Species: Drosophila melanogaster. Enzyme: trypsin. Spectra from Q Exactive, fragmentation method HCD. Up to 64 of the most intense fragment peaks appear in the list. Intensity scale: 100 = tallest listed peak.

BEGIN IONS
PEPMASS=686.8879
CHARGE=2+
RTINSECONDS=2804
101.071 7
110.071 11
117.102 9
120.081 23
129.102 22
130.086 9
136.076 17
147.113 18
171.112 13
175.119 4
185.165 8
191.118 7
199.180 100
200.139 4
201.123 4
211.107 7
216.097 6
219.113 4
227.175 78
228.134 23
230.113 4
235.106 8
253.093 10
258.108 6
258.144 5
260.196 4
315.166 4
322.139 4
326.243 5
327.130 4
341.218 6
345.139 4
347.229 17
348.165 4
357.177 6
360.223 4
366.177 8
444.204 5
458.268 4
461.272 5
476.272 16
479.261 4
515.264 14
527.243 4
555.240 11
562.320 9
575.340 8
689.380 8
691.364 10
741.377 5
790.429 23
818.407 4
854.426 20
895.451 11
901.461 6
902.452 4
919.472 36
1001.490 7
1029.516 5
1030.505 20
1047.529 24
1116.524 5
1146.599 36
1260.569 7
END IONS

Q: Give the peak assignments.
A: 147.113 [y1], 260.196 [y2], 347.229 [y3], 476.272 [y4], 575.340 [y5], 689.380 [y6], 790.429 [y7], 919.472 [y8], 1047.529 [y9], 1146.599 [y10], 227.175 [b2], 326.243 [b3], 129.102 [y1-H2O], 130.086 [y1-NH3], 901.461 [y8-H2O], 902.452 [y8-NH3], 1029.516 [y9-H2O], 1030.505 [y9-NH3], 515.264 [y9-H2O++], 199.180 [a2], 200.139 [internal VQ-CO], 201.123 [internal SL], 216.097 [internal TN], 228.134 [internal VQ], 230.113 [internal QE-CO], 258.108 [internal QE], 315.166 [internal TNV], 327.130 [internal ETN-H2O], 341.218 [internal IVQ], 345.139 [internal ETN], 357.177 [internal VQE], 101.071 [immonium Q]

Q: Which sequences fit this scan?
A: IIVQETNVESLK 0.99

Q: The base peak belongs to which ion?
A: What appears at m/z 199.180 is a2, namely the first 2 residues (II), charge 1+, minus CO.